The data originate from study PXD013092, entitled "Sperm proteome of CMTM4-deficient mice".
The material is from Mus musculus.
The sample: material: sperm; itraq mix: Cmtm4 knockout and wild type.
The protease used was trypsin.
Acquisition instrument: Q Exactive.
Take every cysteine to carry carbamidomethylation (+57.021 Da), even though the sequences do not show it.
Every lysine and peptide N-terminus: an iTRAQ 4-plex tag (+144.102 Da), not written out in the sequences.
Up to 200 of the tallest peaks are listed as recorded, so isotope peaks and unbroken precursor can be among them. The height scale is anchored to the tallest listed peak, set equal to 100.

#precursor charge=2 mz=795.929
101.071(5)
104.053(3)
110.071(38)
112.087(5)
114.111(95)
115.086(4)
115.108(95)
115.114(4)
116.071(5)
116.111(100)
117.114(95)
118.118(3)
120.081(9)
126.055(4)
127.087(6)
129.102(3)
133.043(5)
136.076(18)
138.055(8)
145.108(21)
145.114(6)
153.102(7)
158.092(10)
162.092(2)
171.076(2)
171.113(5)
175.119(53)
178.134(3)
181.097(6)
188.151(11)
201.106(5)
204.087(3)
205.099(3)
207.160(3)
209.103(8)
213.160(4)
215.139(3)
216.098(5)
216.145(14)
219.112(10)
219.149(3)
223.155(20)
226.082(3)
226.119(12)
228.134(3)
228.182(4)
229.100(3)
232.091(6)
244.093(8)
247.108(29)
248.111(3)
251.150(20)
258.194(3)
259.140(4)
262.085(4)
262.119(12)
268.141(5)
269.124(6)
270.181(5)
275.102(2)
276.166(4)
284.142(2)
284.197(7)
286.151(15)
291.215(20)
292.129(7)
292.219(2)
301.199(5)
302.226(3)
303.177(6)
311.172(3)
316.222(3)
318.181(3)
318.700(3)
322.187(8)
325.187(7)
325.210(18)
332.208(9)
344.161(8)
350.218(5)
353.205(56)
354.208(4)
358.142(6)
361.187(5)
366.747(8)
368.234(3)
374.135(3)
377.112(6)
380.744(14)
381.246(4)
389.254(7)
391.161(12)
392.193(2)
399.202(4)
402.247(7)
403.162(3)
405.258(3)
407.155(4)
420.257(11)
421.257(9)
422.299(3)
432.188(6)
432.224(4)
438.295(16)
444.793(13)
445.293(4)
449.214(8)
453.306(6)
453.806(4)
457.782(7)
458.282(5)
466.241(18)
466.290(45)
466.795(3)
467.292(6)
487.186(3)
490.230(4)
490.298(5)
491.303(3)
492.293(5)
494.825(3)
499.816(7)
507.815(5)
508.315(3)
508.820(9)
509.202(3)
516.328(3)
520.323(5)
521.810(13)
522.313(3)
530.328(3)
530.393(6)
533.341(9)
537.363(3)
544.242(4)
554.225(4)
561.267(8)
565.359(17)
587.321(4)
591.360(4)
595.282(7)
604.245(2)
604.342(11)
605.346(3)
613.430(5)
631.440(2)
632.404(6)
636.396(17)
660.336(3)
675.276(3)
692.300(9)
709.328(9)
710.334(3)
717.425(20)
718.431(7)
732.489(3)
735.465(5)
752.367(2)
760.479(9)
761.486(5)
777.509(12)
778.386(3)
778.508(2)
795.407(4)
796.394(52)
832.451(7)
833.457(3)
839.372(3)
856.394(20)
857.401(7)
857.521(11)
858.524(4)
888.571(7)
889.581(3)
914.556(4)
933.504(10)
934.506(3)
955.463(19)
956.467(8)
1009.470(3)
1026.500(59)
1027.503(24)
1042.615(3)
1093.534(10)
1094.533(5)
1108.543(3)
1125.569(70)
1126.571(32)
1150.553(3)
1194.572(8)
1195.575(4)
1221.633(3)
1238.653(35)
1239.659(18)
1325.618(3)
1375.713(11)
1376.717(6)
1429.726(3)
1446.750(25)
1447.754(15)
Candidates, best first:
- AHLVAVFNEYQR (99%)
Mods: only the fixed ones | Calculated mass: 1589.8436 Da | Intensity explained: 63% | Cleavages seen: 11 of 11 | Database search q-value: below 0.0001 | From protein: Annexin A11 (Anxa11, P97384) | Protein positions: 387-398 | Species: Mus musculus | Neutral mass: 1589.843 Da
Peak labels:
  175.119 y1
  303.177 y2
  466.241 y3
  595.282 y4
  709.328 y5
  856.394 y6
  955.463 y7
  1026.500 y8
  1125.569 y9
  1238.653 y10
  1375.713 y11
  216.145 b1
  353.205 b2
  466.290 b3
  565.359 b4
  636.396 b5
  735.465 b6
  368.234 b6²⁺
  158.092 y1-NH3
  286.151 y2-NH3
  449.214 y3-NH3
  692.300 y5-NH3
  839.372 y6-NH3
  1009.470 y8-NH3
  1108.543 y9-NH3
  1221.633 y10-NH3
  188.151 a1
  325.210 a2
  438.295 a3
  537.363 a4
  171.113 int. VA
  213.160 int. LV
  216.098 int. NE-CO
  223.155 int. HL-CO
  226.082 int. NE-H2O
  244.093 int. NE
  251.150 int. HL
  262.119 int. FN
  270.181 int. VAV
  284.197 int. LVA
  292.129 int. YQ
  318.181 int. AVF
  350.218 int. HLV
  361.187 int. VFN
  391.161 int. FNE
  407.155 int. NEY
  421.257 int. HLVA
  432.224 int. AVFN
  490.230 int. VFNE
  554.225 int. FNEY
  101.071 imm. Q
  110.071 imm. H
  112.087 imm. R-NH3
  120.081 imm. F
  136.076 imm. Y
  145.108 intact tag
  114.111 tag reporter
  115.108 tag reporter
  115.114 tag reporter
  116.111 tag reporter
  117.114 tag reporter
  118.118 tag reporter iso1
  354.208 b2 iso1
  467.292 b3 iso1
  710.334 y5 iso1
  857.401 y6 iso1
  956.467 y7 iso1
  1027.503 y8 iso1
  1126.571 y9 iso1
  1239.659 y10 iso1
  1376.717 y11 iso1